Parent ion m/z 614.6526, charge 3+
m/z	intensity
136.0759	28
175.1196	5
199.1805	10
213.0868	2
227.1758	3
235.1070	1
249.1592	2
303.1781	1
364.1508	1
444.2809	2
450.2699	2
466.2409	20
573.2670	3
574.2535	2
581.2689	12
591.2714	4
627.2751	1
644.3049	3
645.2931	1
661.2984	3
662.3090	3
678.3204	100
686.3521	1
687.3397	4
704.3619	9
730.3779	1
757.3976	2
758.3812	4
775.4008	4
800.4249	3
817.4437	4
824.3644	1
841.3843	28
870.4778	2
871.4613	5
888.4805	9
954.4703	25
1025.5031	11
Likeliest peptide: LLSFENLALYPDYQR
Match probability: 99%
Lower-ranked matches: n/a
Molecular formula: C86H128N20O25
Monoisotopic mass: 1840.9359 Da
Error: +0.0 ppm
Explained intensity: 90%
Cleavages seen: 10 of 14
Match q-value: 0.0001
Residues the ladder does not order: S3-N6
Assigned peaks: [(175.1196, "y1"), (303.1781, "y2"), (466.2409, "y3"), (581.2689, "y4"), (678.3204, "y5"), (841.3843, "y6"), (954.4703, "y7"), (1025.5031, "y8"), (227.1758, "b2"), (704.3619, "b6"), (817.4437, "b7"), (888.4805, "b8"), (661.2984, "y5-NH3"), (824.3644, "y6-NH3"), (686.3521, "b6-H2O"), (687.3397, "b6-NH3"), (800.4249, "b7-NH3"), (870.4778, "b8-H2O"), (871.4613, "b8-NH3"), (199.1805, "a2"), (213.0868, "internal-PD"), (235.1070, "internal-SF"), (364.1508, "internal-SFE"), (136.0759, "imm Y")]

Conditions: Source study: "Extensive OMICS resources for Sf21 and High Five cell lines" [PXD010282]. Species listed for the study: Spodoptera frugiperda and Trichoplusia ni. The sample: strain: High Five; material: cells; extract: tryptic peptides, high pH reversed-phase prefractionated; method: MaxQuant Andromeda peak list, HCD FTMS. Enzymatic digestion was performed using trypsin. Fragment peaks have been charge-reduced to 1+ wherever their charge could be determined.